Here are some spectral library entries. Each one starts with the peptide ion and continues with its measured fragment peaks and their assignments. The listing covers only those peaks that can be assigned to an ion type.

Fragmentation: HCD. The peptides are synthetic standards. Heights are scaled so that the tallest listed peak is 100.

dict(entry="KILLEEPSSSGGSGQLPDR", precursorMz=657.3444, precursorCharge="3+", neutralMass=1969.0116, mz=[145.061, 175.119, 185.092, 186.088, 194.103, 202.082, 227.175, 242.186, 243.134, 273.119, 290.146, 305.669, 314.674, 343.185, 355.270, 356.218, 372.176, 386.701, 387.199, 406.207, 412.250, 415.211, 434.717, 443.723, 446.760, 455.766, 468.354, 478.233, 485.260, 487.239, 490.277, 500.283, 521.750, 530.754, 533.793, 562.303, 569.403, 571.309, 597.397, 599.819, 611.315, 613.791, 622.797, 628.342, 634.331, 643.337, 651.342, 662.844, 668.337, 685.363, 687.318, 698.446, 708.430, 726.440, 726.870, 735.876, 772.395, 783.411, 792.418, 829.417, 868.428, 886.438, 892.515, 910.525, 955.460, 973.470, 979.547, 997.557, 1060.503, 1066.578, 1084.590, 1141.610, 1147.536, 1198.633, 1285.666, 1342.684], intensity=[3, 9, 2, 3, 3, 3, 2, 3, 3, 3, 3, 3, 3, 3, 10, 3, 3, 5, 100, 4, 3, 4, 8, 8, 3, 4, 13, 5, 4, 9, 7, 45, 5, 6, 7, 7, 3, 3, 23, 6, 3, 8, 34, 18, 4, 5, 12, 3, 3, 53, 5, 4, 3, 51, 5, 10, 24, 3, 10, 30, 5, 40, 7, 18, 4, 15, 8, 14, 7, 3, 10, 7, 3, 6, 3, 2], ann=["int. SG", "y1", "int. PS", "int. GQ", "y3(2+)", "int. SGG", "int. IL", "b2", "int. LE", "y2-17", "y2", "y5-18(2+)", "y5(2+)", "y6(2+)", "b3", "int. LLE", "int. LEE", "y7(2+)", "y3", "y8-18(2+)", "b7(2+)", "y8(2+)", "y9-18(2+)", "y9(2+)", "b8-18(2+)", "b8(2+)", "b4", "y10-18(2+)", "int. LLEE", "y10(2+)", "b9-18(2+)", "y4", "y11-18(2+)", "y11(2+)", "b10-18(2+)", "b11-18(2+)", "a5", "b11(2+)", "b5", "b12(2+)", "y5-17", "y13-18(2+)", "y13(2+)", "y5", "b13-18(2+)", "b13(2+)", "precursor-18(3+)", "b14-18(2+)", "y6-17", "y6", "y14(2+)", "a6", "b6-18", "b6", "b15-18(2+)", "b15(2+)", "y7", "b16-18(2+)", "b16(2+)", "y8", "y9-18", "y9", "b8-18", "b8", "y10-18", "y10", "b9-18", "b9", "y11", "b10-18", "b10", "b11", "y12", "b12", "b13", "b14"])
Chance of being right: 99%

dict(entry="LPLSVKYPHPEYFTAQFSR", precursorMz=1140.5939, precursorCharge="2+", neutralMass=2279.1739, mz=[175.119, 324.226, 393.250, 397.242, 411.260, 482.336, 492.317, 510.330, 638.423, 688.401, 740.352, 773.490, 783.475, 801.486, 821.888, 856.433, 885.936, 898.540, 935.460, 978.981, 1017.594, 1019.497, 1035.598, 1084.049, 1131.587, 1132.086, 1245.587, 1261.691, 1382.656, 1479.700, 1642.764, 1770.842], intensity=[2, 3, 5, 3, 7, 7, 11, 12, 28, 4, 3, 6, 22, 55, 4, 3, 10, 4, 6, 14, 2, 4, 10, 11, 43, 67, 26, 5, 5, 100, 38, 12], ann=["y1", "b3", "b4-18", "int. PLSV", "b4", "a5", "b5-18", "b5", "b6", "int. PLSVKY", "y12(2+)", "a7", "b7-18", "b7", "y13(2+)", "y7", "y14(2+)", "b8", "y15(2+)", "y16(2+)", "b9-18", "y8", "b9", "y18(2+)", "precursor-18(2+)", "precursor-17(2+)", "y10", "b11", "y11", "y12", "y13", "y14"])
Chance of being right: 99%